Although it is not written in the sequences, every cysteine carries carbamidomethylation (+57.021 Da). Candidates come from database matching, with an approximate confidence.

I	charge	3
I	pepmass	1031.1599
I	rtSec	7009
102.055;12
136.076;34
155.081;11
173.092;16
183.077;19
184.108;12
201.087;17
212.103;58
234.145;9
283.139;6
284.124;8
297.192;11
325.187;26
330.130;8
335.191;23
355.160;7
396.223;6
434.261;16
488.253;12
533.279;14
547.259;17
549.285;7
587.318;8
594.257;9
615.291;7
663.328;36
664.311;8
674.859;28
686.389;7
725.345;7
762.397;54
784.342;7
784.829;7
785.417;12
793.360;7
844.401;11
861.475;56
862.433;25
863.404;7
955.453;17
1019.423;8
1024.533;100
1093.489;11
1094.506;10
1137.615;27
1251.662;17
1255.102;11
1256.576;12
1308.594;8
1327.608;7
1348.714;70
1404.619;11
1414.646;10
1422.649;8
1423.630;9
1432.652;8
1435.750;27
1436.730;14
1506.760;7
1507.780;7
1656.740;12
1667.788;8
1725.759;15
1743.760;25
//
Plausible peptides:
1. EAEPNAIHPFSDNYASPNIYVVNDVTSK, near certain
PTMs: none; Chemical formula: C137H203N35O47; Precursor error: +0.3 ppm; Share of listed intensity explained: 77%; Source protein: Large ribosomal subunit protein mL50 (MRPL13, Q02204); Position in protein: 206-233; Organism: Saccharomyces cerevisiae; Order not shown by the fragments: E1-A2, P4-I7, H8-D12, S27-K28
Interpreted peaks:
102.055,a1+
136.076,Y immonium
173.092,a2+
183.077,b2-H2O+
184.108,internal PN-CO
201.087,b2+
212.103,internal PN
234.145,y2+
283.139,internal PNA
325.187,internal PNI
330.130,b3+
335.191,y3+
396.223,internal PNAI
434.261,y4+
488.253,internal PNIY
549.285,y5+
587.318,internal PNIYV
594.257,b6-H2O+
663.328,y6+
674.859,y12++
686.389,internal PNIYVV
725.345,b7+
762.397,y7+
784.342,b14-H2O++
784.829,b14-NH3++
793.360,b14++
844.401,b8-H2O+
861.475,y8+
1024.533,y9+
1137.615,y10+
1251.662,y11+
1308.594,b12+
1348.714,y12+
1404.619,b13-H2O+
1422.649,b13+
1435.750,y13+
1506.760,y14+
1656.740,b15+
1725.759,b16-H2O+
1743.760,b16+

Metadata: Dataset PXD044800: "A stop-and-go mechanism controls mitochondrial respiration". Sample species: Saccharomyces cerevisiae. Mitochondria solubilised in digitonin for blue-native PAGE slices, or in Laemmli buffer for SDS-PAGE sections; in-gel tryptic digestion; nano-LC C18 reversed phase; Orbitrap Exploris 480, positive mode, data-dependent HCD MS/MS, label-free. Sample conditions: material: mitochondria. The peptides come from proteins digested with trypsin. Spectra were acquired on Orbitrap Exploris 480.